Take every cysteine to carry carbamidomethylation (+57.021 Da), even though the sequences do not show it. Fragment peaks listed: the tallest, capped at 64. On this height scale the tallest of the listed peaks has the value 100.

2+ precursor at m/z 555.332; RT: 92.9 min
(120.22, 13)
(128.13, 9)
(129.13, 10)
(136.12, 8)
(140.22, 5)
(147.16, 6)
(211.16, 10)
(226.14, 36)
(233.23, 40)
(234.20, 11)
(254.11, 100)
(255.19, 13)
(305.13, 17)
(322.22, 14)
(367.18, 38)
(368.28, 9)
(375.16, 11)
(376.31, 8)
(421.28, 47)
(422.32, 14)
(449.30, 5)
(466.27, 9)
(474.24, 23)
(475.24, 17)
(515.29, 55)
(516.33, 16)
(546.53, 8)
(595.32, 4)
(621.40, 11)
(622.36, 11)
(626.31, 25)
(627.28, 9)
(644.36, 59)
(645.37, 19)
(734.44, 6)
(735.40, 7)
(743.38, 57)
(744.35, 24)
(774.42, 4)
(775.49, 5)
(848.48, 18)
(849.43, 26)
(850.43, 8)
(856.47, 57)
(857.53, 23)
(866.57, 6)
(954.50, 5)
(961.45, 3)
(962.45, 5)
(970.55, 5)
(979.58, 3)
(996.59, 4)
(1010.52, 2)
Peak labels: 129.13 is y1-H2O, 140.22 is b1, 147.16 is y1, 226.14 is a2, 254.11 is b2, 305.13 is y3, 367.18 is b3, 368.28 is b3 isotope, 449.30 is b4-NH3, 466.27 is b4, 515.29 is y5, 516.33 is y5 isotope, 546.53 is parent-H2O++, 595.32 is b5, 626.31 is y6-H2O, 644.36 is y6, 645.37 is y6 isotope, 743.38 is y7, 744.35 is y7 isotope, 856.47 is y8, 857.53 is y8 isotope, 970.55 is y9
ID: [Delta:H(2)C(2)]-LNLVEPLSAK, probability 0.85
Calculated monoisotopic mass: 1108.6492 Da | Protein: Apolipoprotein Bb, tandem duplicate 1 isoform X1 (apobb.1, A0A8M2B7H0) | Neutral mass: 1108.649 Da | Residues whose order the peaks leave open: P6-L7, S8-A9

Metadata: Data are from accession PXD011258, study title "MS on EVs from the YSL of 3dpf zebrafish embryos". Source organism: Danio rerio. Conditions of this sample: material: extracellular vesicles. Enzyme used for proteolysis: trypsin. Instrument used: LTQ Orbitrap. Fragmentation used: HCD. MS2 resolution: low (0.5 m/z tolerance).